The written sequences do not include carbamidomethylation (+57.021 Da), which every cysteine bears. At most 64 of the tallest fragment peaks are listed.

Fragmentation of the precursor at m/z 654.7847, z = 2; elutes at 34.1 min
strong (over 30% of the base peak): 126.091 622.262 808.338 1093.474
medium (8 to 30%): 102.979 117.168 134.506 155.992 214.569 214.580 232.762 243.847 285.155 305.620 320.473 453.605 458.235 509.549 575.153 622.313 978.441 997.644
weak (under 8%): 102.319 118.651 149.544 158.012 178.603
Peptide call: NTDK(+42.01)WSECAR - 0.90
Mods: acetylation on K4
Calculated monoisotopic mass: 1307.5564 Da
Intensity explained: 51%
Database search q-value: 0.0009
Measured neutral mass: 1307.555 Da
Order taken from the database: N1-T2, S6-R10
What each peak is:
622.262 → y5
808.338 → y6
126.091 → K(ac)-NH3 immonium
1093.474 → y8
978.441 → y7

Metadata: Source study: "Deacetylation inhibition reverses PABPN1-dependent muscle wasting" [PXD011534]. The sample material stems from Mus musculus. Experimental condition: genotype: PABPN1 knockdown (shRNA); extract: acetyl-lysine peptide enrichment. Protease for the digest: trypsin. Run on Q Exactive.